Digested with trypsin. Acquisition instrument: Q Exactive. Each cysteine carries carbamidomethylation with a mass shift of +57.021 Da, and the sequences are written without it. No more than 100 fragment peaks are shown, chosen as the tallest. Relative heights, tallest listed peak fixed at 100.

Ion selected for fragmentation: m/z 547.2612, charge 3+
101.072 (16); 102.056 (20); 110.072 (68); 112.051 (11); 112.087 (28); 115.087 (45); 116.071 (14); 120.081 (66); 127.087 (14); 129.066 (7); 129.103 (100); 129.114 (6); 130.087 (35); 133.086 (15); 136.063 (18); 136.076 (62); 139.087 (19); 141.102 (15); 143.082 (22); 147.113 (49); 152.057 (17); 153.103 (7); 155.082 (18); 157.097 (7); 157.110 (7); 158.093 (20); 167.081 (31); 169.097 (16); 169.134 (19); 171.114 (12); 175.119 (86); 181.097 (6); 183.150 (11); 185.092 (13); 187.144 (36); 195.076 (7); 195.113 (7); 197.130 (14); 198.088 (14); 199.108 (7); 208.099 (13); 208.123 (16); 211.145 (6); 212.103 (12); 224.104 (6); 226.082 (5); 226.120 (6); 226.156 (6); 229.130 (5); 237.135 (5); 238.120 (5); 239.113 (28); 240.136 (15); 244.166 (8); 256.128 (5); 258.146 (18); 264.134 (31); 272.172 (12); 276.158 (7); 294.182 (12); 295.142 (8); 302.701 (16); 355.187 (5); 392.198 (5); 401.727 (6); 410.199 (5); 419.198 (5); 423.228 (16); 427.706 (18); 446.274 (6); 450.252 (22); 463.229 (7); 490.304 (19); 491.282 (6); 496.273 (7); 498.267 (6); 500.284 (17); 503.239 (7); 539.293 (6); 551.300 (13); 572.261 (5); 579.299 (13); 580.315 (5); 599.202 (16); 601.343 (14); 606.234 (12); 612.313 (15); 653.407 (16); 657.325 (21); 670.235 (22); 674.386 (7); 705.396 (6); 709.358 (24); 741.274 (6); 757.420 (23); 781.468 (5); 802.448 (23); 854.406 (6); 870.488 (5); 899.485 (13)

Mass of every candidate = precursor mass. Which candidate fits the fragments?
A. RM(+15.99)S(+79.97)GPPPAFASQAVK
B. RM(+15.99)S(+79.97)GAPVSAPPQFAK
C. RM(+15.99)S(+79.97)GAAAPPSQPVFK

Choice C (RM(+15.99)S(+79.97)GAAAPPSQPVFK).

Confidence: high
Peak identities:
* 129.103 = y1-H2O
* 120.081 = immonium F
* 147.113 = y1
* 130.087 = y1-NH3
* 112.087 = immonium R-NH3
* 802.448 = y7
* 670.235 = b6
* 450.252 = y8²⁺
* 490.304 = y4
* 599.202 = b5
* 101.072 = immonium Q
* 240.136 = internal-AAP
* 197.130 = y3²⁺
* 601.343 = y5-NH3
* 294.182 = y2
* 705.396 = y6
* 129.114 = a1
* 741.274 = b7
* 401.727 = y7²⁺
* 572.261 = b6-H3PO4